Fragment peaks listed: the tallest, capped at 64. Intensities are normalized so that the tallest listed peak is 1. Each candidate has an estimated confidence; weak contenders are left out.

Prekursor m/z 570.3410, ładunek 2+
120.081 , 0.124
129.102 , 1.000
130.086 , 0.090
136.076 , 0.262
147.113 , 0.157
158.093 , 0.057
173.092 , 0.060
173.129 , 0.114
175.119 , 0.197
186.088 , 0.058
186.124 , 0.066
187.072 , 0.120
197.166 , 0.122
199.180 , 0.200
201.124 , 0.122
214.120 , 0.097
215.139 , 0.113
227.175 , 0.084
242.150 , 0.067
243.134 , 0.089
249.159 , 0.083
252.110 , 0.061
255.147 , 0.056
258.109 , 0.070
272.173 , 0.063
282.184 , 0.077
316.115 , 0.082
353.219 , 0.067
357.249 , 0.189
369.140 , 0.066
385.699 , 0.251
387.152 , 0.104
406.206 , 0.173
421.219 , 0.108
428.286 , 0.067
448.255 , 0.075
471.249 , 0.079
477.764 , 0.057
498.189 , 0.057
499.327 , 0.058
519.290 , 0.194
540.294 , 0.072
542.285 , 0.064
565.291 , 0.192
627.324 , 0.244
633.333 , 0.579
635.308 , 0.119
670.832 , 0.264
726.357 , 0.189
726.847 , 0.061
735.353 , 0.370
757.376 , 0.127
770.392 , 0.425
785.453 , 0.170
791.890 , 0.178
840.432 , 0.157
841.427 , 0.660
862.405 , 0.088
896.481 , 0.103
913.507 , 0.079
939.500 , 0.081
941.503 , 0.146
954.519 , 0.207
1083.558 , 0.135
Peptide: LLQNATAAPIK, 0.90
Mods: none; Molecular formula: C51H90N14O15; Theoretical neutral mass: 1138.6710 Da; Order not fixed by the main ion series: N4-T6, P9-I10
Explained peaks: 129.10 -> y1-H2O, 199.18 -> a2, 357.25 -> y3, 785.45 -> y8, 147.11 -> y1, 896.48 -> y9-NH3, 130.09 -> y1-NH3, 227.18 -> b2, 913.51 -> y9, 448.26 -> y9-H2O++, 428.29 -> y4, 499.33 -> y5

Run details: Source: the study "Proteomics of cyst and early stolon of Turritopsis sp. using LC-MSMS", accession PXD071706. The sample: organism: Turritopsis sp; material: early stolon; treatment: mechanical injury. Digestion was done with trypsin. Data were collected with HCD fragmentation on LTQ Orbitrap.